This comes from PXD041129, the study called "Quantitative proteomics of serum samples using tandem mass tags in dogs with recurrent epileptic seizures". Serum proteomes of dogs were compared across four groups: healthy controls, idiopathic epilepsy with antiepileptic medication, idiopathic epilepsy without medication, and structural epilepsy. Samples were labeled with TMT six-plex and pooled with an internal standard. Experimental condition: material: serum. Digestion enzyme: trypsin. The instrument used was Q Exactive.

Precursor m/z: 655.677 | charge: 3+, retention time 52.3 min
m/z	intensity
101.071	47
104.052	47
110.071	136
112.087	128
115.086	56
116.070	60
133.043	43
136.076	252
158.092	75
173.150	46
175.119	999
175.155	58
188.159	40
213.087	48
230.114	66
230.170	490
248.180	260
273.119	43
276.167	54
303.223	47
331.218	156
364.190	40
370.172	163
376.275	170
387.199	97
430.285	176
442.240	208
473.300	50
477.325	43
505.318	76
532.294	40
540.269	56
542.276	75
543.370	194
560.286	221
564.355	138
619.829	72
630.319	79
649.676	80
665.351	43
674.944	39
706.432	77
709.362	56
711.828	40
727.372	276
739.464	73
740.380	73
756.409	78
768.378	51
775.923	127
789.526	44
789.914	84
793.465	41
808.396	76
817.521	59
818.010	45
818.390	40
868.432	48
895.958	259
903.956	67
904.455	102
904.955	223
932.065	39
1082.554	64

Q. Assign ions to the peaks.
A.
- y1+, 175.119
- y3+, 387.199
- y6+, 630.319
- y7+, 727.372
- y7++, 364.190
- y8++, 442.240
- y13++, 711.828
- y14++, 768.378
- b1+, 331.218
- b2+, 430.285
- b3+, 543.370
- b4+, 706.432
- b5+, 793.465
- b8+, 1082.554
- b9++, 619.829
- b12++, 740.380
- b13++, 789.914
- b15++, 895.958
- y1-NH3+, 158.092
- y2-NH3+, 273.119
- y3-NH3+, 370.172
- y7-H2O+, 709.362
- a1+, 303.223
- precursor-H2O+++, 649.676
- PD internal, 213.087
- imm(R-NH3), 112.087
- imm(Y), 136.076
- tag ion, 230.170

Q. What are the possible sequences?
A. [+229.1629]-TVIYSSSN[+0.9840]RPSGVPDR (confident, 99%)